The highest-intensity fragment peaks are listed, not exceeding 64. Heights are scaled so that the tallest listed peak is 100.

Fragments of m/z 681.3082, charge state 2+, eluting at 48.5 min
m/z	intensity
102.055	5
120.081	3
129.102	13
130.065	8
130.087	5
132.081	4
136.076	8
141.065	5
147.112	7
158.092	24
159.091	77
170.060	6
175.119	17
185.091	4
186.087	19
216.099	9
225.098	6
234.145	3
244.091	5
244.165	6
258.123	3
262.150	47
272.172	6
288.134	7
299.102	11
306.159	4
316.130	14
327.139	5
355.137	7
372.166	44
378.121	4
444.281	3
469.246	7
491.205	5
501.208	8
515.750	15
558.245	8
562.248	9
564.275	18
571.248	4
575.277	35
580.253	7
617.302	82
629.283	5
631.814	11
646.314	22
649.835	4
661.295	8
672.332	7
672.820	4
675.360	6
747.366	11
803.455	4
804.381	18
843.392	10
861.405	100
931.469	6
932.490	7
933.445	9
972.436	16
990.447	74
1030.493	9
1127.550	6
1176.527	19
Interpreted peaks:
y1 +R: 175.119
y2 +S: 262.150
y5 +PTD: 575.277
y6 +A: 646.314
y7 +T: 747.366
y8 +G: 804.381
y9 +G: 861.405
y10 +E: 990.447
y11 +W: 1176.527
b2 +NA: 186.087
b3 +W: 372.166
b4 +E: 501.208
y5-NH3: 558.245
y6-NH3: 629.283
y9-H2O: 843.392
y10-H2O: 972.436
y11-NH3 2+: 580.253
b3-NH3: 355.137
a2: 158.092
int GGT: 216.099
int EGG: 244.091
int AW: 258.123
int WE-CO: 288.134
int WE: 316.130
imm E: 102.055
imm W: 159.091
Potential peptides:
- NAWEGGTAPTDSR (0.99)
Chemical formula: C56H84N18O22 | Cleavages seen: 9 of 12 | Protein: Oxysterol-binding protein 1 (Osbp, Q3B7Z2) | Residues: 702-714 | Neutral mass: 1360.602 Da | Order not shown by the fragments: N1-A2, P9-D11

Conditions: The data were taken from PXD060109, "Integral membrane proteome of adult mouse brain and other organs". Organism of origin: Mus musculus. Experimental condition: genotype: wild type; material: spleen; extract: integral membrane fraction (carbonate-extracted); time: adult. The digestion used trypsin.